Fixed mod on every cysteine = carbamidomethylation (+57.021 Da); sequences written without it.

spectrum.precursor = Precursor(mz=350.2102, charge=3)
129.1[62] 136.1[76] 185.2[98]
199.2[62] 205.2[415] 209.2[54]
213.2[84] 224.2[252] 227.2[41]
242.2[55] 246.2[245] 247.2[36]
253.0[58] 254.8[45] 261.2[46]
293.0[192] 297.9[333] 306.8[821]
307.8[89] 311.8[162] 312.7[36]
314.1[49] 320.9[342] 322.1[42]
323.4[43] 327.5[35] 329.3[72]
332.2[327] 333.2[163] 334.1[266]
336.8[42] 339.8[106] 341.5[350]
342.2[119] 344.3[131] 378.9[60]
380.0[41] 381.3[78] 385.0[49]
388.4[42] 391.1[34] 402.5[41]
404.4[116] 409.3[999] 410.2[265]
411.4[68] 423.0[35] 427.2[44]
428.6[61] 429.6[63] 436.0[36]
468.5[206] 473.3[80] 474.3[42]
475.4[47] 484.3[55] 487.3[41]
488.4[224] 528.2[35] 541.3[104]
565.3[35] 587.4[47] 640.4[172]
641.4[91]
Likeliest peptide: LKIEGVYAR
Match probability: 99%
Lower-ranked matches: n/a
Calculated monoisotopic mass: 1047.6077 Da; Intensity explained: 44%; Cleavages seen: 6 of 8; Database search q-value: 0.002; From protein: Large ribosomal subunit protein eL33 (RPL35A, P18077); Protein positions: 28-36; Precursor neutral mass: 1047.609 Da; Termini: one end was not made by the enzyme; Residues the ladder does not order: I3-E4, A8-R9
Fragment ions: y3 409.3, y3^2+ 205.2, b6^2+ 320.9, y3 isotope 410.2, b2-H2O 224.2, y2 246.2, y8^2+ 468.5, b6 640.4, b6-H2O^2+ 311.8, parent-H2O^3+ 344.3, y7^2+ 404.4, b5 541.3, b6 isotope 641.4, immonium Y 136.1, b4 484.3, b2 242.2, y4^2+ 254.8, y5 565.3

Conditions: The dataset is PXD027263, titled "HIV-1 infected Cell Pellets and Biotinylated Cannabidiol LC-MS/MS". Sample species: Homo sapiens. Sample conditions: strain: U1 (HIV-1 infected promonocytic cell line); material: cell lysate, PMA-differentiated monocyte-derived macrophages; treatment: D-biotin (control bait); extract: streptavidin pull-down, low salt wash (TNE50 + 0.1% NP40). Protease for the digest: trypsin. How were the spectra acquired? On Orbitrap Fusion, using CID. MS2 resolution: low (0.5 m/z tolerance).